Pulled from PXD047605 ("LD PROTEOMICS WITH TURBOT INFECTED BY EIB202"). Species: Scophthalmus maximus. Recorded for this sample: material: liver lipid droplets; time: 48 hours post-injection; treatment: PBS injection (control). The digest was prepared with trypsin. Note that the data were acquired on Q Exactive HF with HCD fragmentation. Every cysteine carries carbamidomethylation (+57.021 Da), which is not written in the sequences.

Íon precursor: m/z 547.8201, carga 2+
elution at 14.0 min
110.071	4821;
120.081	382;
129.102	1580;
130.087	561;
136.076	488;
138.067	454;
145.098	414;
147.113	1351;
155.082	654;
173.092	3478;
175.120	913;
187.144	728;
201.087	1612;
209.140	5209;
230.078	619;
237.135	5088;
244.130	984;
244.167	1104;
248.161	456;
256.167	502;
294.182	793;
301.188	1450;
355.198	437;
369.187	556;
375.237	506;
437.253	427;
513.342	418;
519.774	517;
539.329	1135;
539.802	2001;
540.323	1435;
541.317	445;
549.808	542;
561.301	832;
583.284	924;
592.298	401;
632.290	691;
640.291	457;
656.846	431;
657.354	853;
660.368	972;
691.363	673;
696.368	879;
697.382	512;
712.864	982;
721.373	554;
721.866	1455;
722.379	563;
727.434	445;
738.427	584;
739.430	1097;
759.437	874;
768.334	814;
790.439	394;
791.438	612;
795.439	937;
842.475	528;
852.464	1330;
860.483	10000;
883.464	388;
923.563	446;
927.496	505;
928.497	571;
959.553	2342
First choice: TAAIAQPAPVR, 0.90
Mods: none; Molecular formula: C48H83N15O14; Precursor mass error: +1.1 ppm; Matched intensity: 11%; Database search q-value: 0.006; Neutral mass: 1093.626 Da; Stretches of unproven order: T1-A2, A5-Q6, P7-V10
Peak annotations:
| m/z | ion |
|---|---|
| 145.098 | a2 |
| 155.082 | b2-18 |
| 173.092 | b2 |
| 175.120 | y1 |
| 244.130 | b3 |
| 539.329 | y5 |
| 738.427 | y7 |